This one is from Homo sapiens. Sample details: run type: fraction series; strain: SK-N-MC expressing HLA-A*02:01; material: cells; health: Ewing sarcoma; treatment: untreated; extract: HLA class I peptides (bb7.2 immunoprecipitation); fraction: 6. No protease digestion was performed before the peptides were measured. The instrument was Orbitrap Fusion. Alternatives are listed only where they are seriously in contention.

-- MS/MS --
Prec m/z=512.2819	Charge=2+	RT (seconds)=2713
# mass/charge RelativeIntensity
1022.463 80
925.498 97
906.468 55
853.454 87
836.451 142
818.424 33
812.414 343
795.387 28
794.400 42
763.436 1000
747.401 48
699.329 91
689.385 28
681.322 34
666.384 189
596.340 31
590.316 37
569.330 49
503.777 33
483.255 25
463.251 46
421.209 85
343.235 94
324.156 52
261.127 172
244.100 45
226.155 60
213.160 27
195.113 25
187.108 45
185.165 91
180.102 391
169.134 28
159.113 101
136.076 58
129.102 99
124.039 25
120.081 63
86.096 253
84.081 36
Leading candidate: LM[+15.9949]PPPEPKV [confident, 99%]
Modified residues: oxidation on M2
Chemical formula: C47H78N10O13S
Bonds covered: 4 of 8
Organism: Homo sapiens
Neutral mass: 1022.549 Da
Residues whose order the peaks leave open: L1-M2, P5-E6, P7-V9
Fragment matches:
343.235	y3
569.330	y5
666.384	y6
763.436	y7
261.127	b2
681.322	b6
195.113	int. PP
226.155	int. PK
324.156	int. PPE
421.209	int. PPPE
84.081	imm K-NH3
86.096	imm L/I